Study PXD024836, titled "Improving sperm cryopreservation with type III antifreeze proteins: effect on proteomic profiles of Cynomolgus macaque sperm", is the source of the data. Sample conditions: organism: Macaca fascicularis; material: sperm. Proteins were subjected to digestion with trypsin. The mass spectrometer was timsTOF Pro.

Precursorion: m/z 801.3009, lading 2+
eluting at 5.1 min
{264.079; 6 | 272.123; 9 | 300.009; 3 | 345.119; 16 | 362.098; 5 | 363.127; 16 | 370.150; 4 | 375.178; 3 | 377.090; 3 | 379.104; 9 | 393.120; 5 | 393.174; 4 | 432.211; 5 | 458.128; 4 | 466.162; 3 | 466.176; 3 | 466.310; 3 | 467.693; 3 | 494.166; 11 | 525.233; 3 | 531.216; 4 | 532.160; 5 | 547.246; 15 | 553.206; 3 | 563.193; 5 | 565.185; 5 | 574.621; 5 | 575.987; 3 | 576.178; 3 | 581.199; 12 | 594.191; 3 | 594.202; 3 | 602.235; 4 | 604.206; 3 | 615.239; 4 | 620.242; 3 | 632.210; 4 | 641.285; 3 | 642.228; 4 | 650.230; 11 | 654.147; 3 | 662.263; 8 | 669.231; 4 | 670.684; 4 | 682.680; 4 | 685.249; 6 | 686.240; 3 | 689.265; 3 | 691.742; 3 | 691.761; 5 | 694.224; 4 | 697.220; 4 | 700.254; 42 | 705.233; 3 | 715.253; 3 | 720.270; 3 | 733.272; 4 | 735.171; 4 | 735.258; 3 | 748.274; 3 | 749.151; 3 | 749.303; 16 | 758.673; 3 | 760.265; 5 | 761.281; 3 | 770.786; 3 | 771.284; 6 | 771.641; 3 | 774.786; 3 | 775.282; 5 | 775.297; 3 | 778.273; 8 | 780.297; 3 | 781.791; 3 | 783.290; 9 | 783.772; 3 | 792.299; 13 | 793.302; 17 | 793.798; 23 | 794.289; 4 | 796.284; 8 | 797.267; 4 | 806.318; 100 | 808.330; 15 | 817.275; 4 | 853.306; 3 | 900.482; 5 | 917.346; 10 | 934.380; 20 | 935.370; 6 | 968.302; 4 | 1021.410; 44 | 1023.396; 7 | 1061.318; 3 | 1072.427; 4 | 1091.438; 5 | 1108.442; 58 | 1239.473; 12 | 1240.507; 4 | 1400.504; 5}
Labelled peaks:
- y3 +EQR, 432.211
- y4 +D, 547.246
- y5 +D, 662.263
- y6 +S, 749.303
- y7 +G, 806.318
- y8 +Q, 934.380
- y8^2, 467.693
- y9 +S, 1021.410
- y10 +S, 1108.442
- y11 +M, 1239.473
- y11^2, 620.242
- y12^2 +C[Carbamidomethyl], 700.254
- b3 +TTC[Carbamidomethyl], 363.127
- b4 +M, 494.166
- b5 +S, 581.199
- b7 +SQ, 796.284
- b8 +G, 853.306
- y8-NH3, 917.346
- y12-NH3^2, 691.742
- b3-H2O, 345.119
- b5-H2O, 563.193
- b6-H2O, 650.230
- b7-H2O, 778.273
- a4, 466.176
- a5, 553.206
- prec-H2O^2, 792.299
- int. C[Carbamidomethyl]MS, 379.104
- int. TC[Carbamidomethyl]M, 393.120
Sequences that fit:
- TTC[Carbamidomethyl]MSSQGSDDEQR	secure
Chemical formula: C58H96N20O29S2; Bonds covered: 10 of 13; Precursor neutral mass: 1600.587 Da